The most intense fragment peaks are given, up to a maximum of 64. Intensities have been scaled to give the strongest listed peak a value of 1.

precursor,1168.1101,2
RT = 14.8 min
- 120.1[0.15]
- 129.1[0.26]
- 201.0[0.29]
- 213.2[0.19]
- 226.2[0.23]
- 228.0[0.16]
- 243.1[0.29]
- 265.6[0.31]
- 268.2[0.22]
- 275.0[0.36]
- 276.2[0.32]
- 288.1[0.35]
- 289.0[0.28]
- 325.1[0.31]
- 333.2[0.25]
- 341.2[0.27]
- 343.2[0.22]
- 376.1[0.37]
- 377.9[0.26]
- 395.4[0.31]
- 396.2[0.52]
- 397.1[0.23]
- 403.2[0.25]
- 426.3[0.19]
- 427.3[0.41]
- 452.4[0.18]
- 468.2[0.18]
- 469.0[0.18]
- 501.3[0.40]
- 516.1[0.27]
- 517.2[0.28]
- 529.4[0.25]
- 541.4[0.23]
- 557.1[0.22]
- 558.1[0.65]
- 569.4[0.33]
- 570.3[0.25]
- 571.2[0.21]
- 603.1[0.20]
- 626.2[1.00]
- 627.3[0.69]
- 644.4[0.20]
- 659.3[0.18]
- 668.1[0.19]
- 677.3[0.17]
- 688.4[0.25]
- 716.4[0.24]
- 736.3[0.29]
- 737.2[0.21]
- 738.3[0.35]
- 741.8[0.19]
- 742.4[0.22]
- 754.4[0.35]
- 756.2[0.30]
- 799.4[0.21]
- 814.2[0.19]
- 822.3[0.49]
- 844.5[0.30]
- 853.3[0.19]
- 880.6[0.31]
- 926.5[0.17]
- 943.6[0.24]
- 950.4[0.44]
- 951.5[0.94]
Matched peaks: 275.0: y2+ +KK, 569.4: y4+ +FF, 626.2: y5+ +G, 754.4: y6+ +Q, 853.3: y7+ +V, 950.4: y8+ +P, 201.0: b2+ +LS, 603.1: b5+ +C[Carbamidomethyl]QN, 716.4: b6+ +L, 844.5: b8+ +GA, 943.6: b9+ +V, 736.3: y6-H2O+, 756.2: b7-NH3+, 926.5: b9-NH3+, 333.2: a3+, 120.1: Imm-F
Potential peptides:
1. LSC[Carbamidomethyl]QNLGAVLDDVPVQGFFKK, near certain, 99%
Modified residues: carbamidomethylation on C3 | Precursor error: +0.6 ppm | Matched intensity: 27% | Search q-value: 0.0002 | Order taken from the database: L1-S2, C3-N5, G7-A8, L10-V13

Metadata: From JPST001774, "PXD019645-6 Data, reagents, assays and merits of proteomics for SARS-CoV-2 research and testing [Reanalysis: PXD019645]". Digestion enzyme: trypsin. Instrument | Orbitrap Fusion Lumos. Fragment tolerance: 0.5 m/z.